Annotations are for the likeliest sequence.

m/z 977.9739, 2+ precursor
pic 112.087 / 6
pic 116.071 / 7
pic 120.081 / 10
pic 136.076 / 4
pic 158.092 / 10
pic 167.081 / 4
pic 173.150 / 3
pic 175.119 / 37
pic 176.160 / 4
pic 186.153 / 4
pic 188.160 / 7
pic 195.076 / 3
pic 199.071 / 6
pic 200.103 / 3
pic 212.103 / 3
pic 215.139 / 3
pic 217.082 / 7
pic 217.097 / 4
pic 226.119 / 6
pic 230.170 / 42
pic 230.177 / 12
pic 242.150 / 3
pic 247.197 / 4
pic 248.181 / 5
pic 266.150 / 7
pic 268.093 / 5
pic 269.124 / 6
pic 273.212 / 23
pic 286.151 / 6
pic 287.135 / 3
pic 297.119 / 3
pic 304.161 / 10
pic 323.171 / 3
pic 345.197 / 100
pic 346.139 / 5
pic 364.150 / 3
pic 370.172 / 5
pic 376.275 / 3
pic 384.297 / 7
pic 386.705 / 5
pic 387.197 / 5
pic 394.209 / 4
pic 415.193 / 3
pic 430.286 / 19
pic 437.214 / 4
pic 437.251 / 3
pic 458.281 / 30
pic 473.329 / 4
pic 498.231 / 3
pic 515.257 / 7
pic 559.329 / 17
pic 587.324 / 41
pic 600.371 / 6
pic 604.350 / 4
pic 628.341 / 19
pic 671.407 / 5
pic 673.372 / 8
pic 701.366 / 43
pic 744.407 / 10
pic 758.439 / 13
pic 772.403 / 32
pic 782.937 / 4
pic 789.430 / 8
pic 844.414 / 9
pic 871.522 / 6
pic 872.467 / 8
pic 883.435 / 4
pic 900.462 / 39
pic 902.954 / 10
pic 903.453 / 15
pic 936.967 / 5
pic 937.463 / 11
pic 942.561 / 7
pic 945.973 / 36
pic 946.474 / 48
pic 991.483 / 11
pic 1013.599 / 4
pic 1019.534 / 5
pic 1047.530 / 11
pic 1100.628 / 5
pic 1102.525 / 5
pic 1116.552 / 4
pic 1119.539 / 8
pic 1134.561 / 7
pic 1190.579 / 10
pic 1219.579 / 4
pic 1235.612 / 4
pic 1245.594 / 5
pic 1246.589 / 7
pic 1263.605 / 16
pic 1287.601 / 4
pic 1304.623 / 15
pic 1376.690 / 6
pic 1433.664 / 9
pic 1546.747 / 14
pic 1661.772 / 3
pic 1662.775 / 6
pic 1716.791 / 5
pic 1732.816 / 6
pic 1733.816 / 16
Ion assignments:
175.12,y1 +R
304.16,y2 +E
345.20,b1 +[TMT6plex]-D
458.28,b2 +L
587.32,b3 +E
701.37,b4 +N
772.40,b5 +A
900.46,b6 +Q
1047.53,b7 +F
1134.56,b8 +S
1263.61,b9 +E
1376.69,b10 +I
158.09,y1-NH3
286.15,y2-H2O
287.14,y2-NH3
387.20,y3-CH4SO
515.26,y4-CH4SO
628.34,y5-CH4SO
844.41,y7-CH4SO
991.48,y8-CH4SO
1119.54,y9-CH4SO
1190.58,y10-CH4SO
1304.62,y11-CH4SO
1433.66,y12-CH4SO
1546.75,y13-CH4SO
883.44,b6-NH3
1116.55,b8-H2O
1245.59,b9-H2O
1246.59,b9-NH3
430.29,a2
559.33,a3
673.37,a4
744.41,a5
872.47,a6
1019.53,a7
1235.61,a9
945.97,precursor-CH4SO++
199.07,internal SE-H2O
200.10,internal AQ
217.08,internal SE
242.15,internal IQ
346.14,internal FSE-H2O
364.15,internal FSE
112.09,R-NH3 immonium
120.08,F immonium
230.17,cleaved tag
946.47,precursor-CH4SO++ isotope
Assignment: [TMT6plex]-DLENAQFSEIQM[Oxidation]ER, probability 99%
Mods: a TMT 6/10/11-plex tag on the N-terminus and oxidation on M12
Calculated mass: 1953.9305 Da
Mass error: +1.4 ppm
Explained intensity: 71%
Bonds covered: 12 of 13
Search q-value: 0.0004
From protein: Thiol S-methyltransferase TMT1B (TMT1B, Q6UX53)
Observed mass: 1953.933 Da
Residues the ladder does not order: Q11-M12

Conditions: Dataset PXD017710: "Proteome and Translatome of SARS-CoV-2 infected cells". The biological material was derived from Homo sapiens. The sample: run type: fraction series; material: cells; fraction: 2. The digest was prepared with trypsin. The peptide ions were fragmented by HCD; the mass spectrometer was Q Exactive HF.